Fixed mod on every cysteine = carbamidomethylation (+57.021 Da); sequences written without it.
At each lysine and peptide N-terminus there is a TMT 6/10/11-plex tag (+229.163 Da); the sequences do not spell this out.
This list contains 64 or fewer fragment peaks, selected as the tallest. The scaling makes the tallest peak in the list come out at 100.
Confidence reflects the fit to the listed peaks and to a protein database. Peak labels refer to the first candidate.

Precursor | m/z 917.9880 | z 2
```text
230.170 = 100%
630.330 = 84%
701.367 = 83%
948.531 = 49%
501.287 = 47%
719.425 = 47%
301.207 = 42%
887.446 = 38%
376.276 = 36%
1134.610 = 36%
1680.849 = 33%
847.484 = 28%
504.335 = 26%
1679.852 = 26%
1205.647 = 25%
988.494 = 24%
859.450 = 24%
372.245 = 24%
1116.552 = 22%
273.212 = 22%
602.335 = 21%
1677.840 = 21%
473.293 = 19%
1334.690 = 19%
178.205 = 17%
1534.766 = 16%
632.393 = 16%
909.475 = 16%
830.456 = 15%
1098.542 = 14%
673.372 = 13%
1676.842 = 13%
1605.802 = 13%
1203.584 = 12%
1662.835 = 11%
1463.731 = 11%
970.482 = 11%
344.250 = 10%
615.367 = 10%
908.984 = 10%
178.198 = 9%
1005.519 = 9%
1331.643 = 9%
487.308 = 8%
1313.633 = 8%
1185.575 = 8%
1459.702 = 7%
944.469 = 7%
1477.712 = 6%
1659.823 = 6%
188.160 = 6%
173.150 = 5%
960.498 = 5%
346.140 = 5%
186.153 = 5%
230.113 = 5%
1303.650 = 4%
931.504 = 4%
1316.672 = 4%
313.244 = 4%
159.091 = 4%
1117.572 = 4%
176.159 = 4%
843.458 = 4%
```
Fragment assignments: y1 +K at 376.276, y2 +Q at 504.335, y3 +Q at 632.393, y4 +S at 719.425, y5 +Q at 847.484, y6 +T at 948.531, y7 +W at 1134.610, y8 +A at 1205.647, y9 +E at 1334.690, y10 +E at 1463.731, y11 +A at 1534.766, b1 +A at 301.207, b2 +A at 372.245, b3 +E at 501.287, b4 +E at 630.330, b5 +A at 701.367, b6 +W at 887.446, b7 +T at 988.494, b8 +Q at 1116.552, b9 +S at 1203.584, b10 +Q at 1331.643, b11 +Q at 1459.702, y2-NH3 at 487.308, y3-NH3 at 615.367, y5-NH3 at 830.456, y6-NH3 at 931.504, y9-H2O at 1316.672, b7-H2O at 970.482, b8-H2O at 1098.542, b9-H2O at 1185.575, b10-H2O at 1313.633, a1 at 273.212, a2 at 344.250, a3 at 473.293, a4 at 602.335, a5 at 673.372, a6 at 859.450, a7 at 960.498, a10 at 1303.650, p-H2O^2 at 908.984, p-NH3^2 at 909.475, TQ internal at 230.113, W immonium at 159.091, intact tag at 230.170
Proposed peptide: AAEEAWTQSQQK
Assignment confidence: very strong, 99%
Monoisotopic mass: 1833.9627 Da
Mass error: -0.7 ppm
Source protein: DnaJ homolog subfamily C member 1 (Dnajc1, Q61712)
Position in protein: 490-501
Order taken from the database: none

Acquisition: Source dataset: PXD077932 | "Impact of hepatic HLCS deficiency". Taxonomy: Mus musculus. enzyme=trypsin. The mass spectrometer used was Orbitrap Fusion Lumos, with HCD as the fragmentation method.